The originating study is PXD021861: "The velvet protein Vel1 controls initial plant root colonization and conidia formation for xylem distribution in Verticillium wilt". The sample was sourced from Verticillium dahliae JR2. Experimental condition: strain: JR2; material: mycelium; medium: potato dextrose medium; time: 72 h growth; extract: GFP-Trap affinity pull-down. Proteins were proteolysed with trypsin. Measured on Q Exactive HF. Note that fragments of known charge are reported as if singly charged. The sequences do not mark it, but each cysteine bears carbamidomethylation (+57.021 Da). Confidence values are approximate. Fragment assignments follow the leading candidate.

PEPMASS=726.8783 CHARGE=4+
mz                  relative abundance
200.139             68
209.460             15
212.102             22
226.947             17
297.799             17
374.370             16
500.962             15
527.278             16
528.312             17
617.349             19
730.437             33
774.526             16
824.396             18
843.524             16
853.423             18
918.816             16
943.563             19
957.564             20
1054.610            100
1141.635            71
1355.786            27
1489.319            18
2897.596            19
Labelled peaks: 617.349 y5, 730.437 y6, 843.524 y7, 957.564 y8, 1054.610 y9, 1141.635 y10, 1355.786 y12, 527.278 b5, 853.423 b8-17, 200.139 a2, 212.102 int PN
Shortlist:
1. NIGEITELAGCDYLTISPNLLDELLK: 90%
Formula: C128H210N30O44S
Precursor mass error: +0.1 ppm
Matched intensity: 67%
Backbone bonds with an ion: 8 of 25
Precursor neutral mass: 2903.484 Da